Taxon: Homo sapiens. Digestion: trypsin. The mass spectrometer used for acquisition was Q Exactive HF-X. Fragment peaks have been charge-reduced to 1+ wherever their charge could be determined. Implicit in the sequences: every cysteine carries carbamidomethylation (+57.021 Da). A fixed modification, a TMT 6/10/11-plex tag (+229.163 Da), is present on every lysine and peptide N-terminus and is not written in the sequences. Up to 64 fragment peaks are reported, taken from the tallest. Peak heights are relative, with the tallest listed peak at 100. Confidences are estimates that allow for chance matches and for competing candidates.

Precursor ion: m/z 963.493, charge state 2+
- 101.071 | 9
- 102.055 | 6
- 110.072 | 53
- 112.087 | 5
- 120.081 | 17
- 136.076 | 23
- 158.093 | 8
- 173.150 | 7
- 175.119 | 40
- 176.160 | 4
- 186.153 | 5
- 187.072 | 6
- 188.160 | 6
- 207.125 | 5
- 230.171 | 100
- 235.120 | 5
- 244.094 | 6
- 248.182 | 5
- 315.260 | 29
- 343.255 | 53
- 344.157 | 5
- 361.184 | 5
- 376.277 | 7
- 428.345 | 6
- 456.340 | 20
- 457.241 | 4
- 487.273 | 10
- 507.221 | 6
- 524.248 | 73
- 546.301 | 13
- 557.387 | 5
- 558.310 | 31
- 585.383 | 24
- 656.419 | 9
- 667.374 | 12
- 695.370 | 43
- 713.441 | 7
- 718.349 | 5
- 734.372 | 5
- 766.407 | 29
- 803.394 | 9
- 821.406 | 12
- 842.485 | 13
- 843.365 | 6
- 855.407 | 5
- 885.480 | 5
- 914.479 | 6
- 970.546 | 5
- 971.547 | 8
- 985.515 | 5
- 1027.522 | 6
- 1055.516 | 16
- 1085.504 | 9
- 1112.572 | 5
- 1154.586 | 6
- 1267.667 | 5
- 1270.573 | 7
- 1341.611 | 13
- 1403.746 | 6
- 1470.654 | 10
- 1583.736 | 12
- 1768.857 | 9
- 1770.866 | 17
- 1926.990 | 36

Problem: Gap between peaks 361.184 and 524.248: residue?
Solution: The difference is 163.064, which corresponds to tyrosine (Y), residue mass 163.063.

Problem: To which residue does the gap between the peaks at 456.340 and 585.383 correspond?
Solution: The match is glutamate (E): gap 129.043, residue mass 129.043.

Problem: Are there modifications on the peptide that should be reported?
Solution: No reportable modification.

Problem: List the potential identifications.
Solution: LIEAGEQLGFDYGER [99%]

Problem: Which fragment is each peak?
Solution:
101.07  Imm-Q
102.06  Imm-E
112.09  Imm-R-NH3
120.08  Imm-F
136.08  Imm-Y
158.09  y_1-NH3
175.12  y_1
187.07  int. GE
230.17  intact tag
315.26  a_1
343.26  b_1
344.16  y_3-NH3
361.18  y_3
428.35  a_2
456.34  b_2
507.22  y_4-NH3
524.25  y_4
557.39  a_3
585.38  b_3
656.42  b_4
713.44  b_5
842.49  b_6
843.37  y_7
970.55  b_7
1270.57  y_11
1341.61  y_12
1470.65  y_13
1583.74  y_14

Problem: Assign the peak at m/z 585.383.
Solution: m/z 585.383 represents b_3, namely the first 3 residues (LIE), charge 1+.

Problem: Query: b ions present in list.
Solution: b1, b2, b3, b4, b5, b6 and b7.

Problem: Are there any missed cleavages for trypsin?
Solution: Zero.